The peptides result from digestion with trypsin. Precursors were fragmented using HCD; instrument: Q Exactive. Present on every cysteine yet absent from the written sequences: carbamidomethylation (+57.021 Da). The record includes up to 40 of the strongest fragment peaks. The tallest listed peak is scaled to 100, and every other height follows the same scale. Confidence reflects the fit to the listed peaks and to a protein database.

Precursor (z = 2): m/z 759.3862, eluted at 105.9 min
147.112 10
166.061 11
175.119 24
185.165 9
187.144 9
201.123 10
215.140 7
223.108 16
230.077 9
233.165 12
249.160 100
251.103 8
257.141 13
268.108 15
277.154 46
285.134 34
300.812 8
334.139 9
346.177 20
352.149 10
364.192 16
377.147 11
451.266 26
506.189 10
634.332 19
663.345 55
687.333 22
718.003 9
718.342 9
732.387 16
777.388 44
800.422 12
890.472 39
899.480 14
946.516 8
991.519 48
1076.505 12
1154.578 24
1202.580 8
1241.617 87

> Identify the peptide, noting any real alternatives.
1) YLSYTLNPDYIR, probability 0.99

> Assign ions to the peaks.
249.160 is a2, 1241.617 is y10, 663.345 is y5, 991.519 is y8, 277.154 is b2, 777.388 is y6, 890.472 is y7, 451.266 is y3, 1154.578 is y9, 175.119 is y1, 346.177 is b3-18, 223.108 is int. SY-28, 352.149 is int. SYT, 201.123 is int. LS, 334.139 is int. SYT-18, 187.144 is int. TL-28, 251.103 is int. SY, 215.140 is int. TL

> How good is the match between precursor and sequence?
The calculated m/z equals 759.3854; accordingly, the error equals +1.1 ppm.

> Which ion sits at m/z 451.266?
The ion observed at m/z 451.266 is y3. It represents the last 3 residues (YIR), charge 1+.

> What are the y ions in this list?
y1, y3, y5, y6, y7, y8, y9 and y10.

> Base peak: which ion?
The signal at m/z 249.160 is annotated a2: the first 2 residues (YL), charge 1+, minus CO.